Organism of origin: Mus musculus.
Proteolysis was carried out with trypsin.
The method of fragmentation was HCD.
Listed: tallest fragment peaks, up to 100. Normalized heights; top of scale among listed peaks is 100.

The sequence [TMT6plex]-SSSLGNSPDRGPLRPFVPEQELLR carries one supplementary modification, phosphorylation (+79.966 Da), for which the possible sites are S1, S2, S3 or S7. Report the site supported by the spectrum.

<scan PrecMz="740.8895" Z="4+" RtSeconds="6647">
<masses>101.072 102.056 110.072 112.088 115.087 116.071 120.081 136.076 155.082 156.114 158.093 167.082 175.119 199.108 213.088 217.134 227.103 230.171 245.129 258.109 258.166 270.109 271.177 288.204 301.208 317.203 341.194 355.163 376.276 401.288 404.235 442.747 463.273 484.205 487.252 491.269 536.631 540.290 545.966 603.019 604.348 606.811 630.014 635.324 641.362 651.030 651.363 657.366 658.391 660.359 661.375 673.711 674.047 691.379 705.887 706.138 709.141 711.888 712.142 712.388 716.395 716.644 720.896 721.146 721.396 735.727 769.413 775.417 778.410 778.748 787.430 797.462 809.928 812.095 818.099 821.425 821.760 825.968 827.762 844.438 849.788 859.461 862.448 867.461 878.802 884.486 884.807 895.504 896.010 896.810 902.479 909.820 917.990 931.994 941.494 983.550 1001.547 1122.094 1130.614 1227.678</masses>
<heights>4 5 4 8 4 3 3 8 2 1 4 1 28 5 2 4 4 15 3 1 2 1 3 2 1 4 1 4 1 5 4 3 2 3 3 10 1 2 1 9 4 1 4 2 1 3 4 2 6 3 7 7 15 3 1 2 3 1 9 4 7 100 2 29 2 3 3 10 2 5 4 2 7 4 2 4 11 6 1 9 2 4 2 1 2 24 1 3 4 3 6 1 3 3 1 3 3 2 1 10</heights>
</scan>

S7 accounts for b3+ at 491.269, b5+ at 661.375 and b6+ at 775.417, which S3 cannot do. Fits S7, not S2: b3+ at 491.269, b5+ at 661.375 and b6+ at 775.417. The fragment evidence, b3+ at 491.269, b5+ at 661.375 and b6+ at 775.417, agrees with S7 but not with S1. The modification lies on S7, hence [TMT6plex]-SSSLGNS[Phospho]PDRGPLRPFVPEQELLR.

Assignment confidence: 0.99
Annotated peaks: {"y1+": 175.12, "y2+": 288.20, "y3+": 401.29, "y5+": 658.39, "y6+": 787.43, "y7+": 884.49, "y7++": 442.75, "y8+": 983.55, "y9+": 1130.61, "y10+": 1227.68, "y13++": 797.46, "y14++": 825.97, "y15+++": 603.02, "y16+++": 641.36, "y17+++": 673.71, "b1+": 317.20, "b2+": 404.24, "b3+": 491.27, "b4+": 604.35, "b5+": 661.38, "b6+": 775.42, "y1-NH3+": 158.09, "y2-NH3+": 271.18, "y7-NH3+": 867.46, "y15-NH3++": 895.50, "y17-NH3++": 1001.55, "b7-H3PO4+": 844.44, "b8-H3PO4+": 941.49, "b10-H3PO4++": 606.81, "b11-H3PO4++": 635.32, "a3+": 463.27, "p-H3PO4++++": 716.40, "internal PEQ": 355.16, "internal PEQE": 484.21, "immonium Q": 101.07, "immonium E": 102.06, "immonium R-NH3": 112.09, "immonium F": 120.08, "intact tag": 230.17, "y17+++ iso1": 674.05, "y15-NH3++ iso1": 896.01}